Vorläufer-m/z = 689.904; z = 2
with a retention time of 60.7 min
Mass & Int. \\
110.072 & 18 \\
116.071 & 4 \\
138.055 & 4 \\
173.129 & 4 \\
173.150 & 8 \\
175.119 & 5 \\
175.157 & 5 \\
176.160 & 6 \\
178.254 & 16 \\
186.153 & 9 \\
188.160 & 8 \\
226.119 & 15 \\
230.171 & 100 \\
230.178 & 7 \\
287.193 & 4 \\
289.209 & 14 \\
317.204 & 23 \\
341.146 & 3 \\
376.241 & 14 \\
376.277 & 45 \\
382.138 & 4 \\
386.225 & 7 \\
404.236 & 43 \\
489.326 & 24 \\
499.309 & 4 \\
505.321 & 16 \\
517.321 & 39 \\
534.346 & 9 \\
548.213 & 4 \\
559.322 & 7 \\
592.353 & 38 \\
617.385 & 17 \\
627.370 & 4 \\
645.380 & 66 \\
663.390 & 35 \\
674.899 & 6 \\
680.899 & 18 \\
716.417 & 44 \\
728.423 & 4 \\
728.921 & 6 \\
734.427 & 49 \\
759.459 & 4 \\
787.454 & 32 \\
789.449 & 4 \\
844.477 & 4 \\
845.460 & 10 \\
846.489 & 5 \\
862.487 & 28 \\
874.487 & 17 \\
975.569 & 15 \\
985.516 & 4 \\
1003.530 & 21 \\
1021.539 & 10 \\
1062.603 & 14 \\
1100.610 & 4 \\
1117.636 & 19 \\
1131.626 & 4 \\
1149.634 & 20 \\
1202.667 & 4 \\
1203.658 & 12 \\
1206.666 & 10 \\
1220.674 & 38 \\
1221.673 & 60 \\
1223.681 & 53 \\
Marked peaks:
m/z 376.277: y(1)
m/z 505.321: y(2)
m/z 592.353: y(3)
m/z 663.390: y(4)
m/z 734.427: y(5)
m/z 862.487: y(6)
m/z 975.569: y(7)
m/z 1062.603: y(8)
m/z 317.204: b(1)
m/z 404.236: b(2)
m/z 517.321: b(3)
m/z 645.380: b(4)
m/z 716.417: b(5)
m/z 787.454: b(6)
m/z 874.487: b(7)
m/z 1003.530: b(8)
m/z 844.477: y(6)-H2O
m/z 845.460: y(6)-NH3
m/z 386.225: b(2)-H2O
m/z 499.309: b(3)-H2O
m/z 627.370: b(4)-H2O
m/z 985.516: b(8)-H2O
m/z 289.209: a(1)
m/z 376.241: a(2)
m/z 489.326: a(3)
m/z 617.385: a(4)
m/z 759.459: a(6)
m/z 846.489: a(7)
m/z 680.899: prec-H2O^2
m/z 230.171: cleaved tag
Best hit: [TMT6plex]-SSLQAASEK[TMT6plex]
Conf.: near certain, 99%
Formula: C53[13C]8H105N13[15N]2O20
Bonds covered: 8 of 8
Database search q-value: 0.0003
Source protein: Putative cell wall binding repeat 2-containing protein (Dhaf_4482, B8FWI5)
Species: Desulfitobacterium hafniense
Observed mass: 1377.793 Da
Residues whose order the peaks leave open: none

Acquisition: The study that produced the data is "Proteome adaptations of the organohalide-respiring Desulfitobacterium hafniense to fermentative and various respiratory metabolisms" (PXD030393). The material is from Desulfitobacterium hafniense DCB-2. Enzyme used for proteolysis: trypsin. These are HCD spectra acquired on Orbitrap Fusion Lumos.